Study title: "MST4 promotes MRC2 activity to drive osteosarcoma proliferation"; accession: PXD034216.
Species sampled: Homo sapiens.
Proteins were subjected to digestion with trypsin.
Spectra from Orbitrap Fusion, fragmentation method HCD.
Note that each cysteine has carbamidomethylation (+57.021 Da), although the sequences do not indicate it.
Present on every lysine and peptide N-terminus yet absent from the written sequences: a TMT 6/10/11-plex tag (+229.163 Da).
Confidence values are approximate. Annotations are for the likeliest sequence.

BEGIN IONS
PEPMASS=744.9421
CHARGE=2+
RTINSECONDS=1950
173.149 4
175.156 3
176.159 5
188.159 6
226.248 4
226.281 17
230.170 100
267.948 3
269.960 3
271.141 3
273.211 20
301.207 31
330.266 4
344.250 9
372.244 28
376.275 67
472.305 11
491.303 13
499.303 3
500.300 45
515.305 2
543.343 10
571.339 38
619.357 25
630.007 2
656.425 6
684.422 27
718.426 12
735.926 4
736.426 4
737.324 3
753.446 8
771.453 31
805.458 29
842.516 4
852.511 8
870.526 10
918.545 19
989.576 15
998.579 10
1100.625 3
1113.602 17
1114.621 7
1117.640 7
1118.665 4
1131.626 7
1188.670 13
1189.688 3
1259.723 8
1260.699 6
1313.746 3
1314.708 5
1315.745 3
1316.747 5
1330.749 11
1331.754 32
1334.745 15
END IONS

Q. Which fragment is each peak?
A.
230.170,tag ion
376.275,y1
500.300,b3
571.339,b4
301.207,b1
771.453,b6
805.458,y5
372.244,b2
684.422,b5
619.357,y3
273.211,a1
918.545,y6
1113.602,b9
989.576,y7
1188.670,y9
491.303,y2
718.426,y4
472.305,a3
998.579,b8
543.343,a4
870.526,b7
344.250,a2
852.511,b7-H2O
753.446,b6-H2O
1117.640,y8
656.425,a5
736.426,prec-NH3++
735.926,prec-H2O++
1100.625,y8-NH3
271.141,int. AQA

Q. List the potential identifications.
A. {"AAQALSVQDK": "99%"}

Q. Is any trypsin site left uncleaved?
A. No, none.

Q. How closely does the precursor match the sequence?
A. Calculation gives m/z 744.9429, hence an error of -1.1 ppm.

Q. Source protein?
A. Reduced folate transporter (SLC19A1, P41440), residues 480 to 489.

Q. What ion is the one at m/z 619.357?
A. m/z 619.357 is assigned as y3, that is, the last 3 residues (QDK), charge 1+.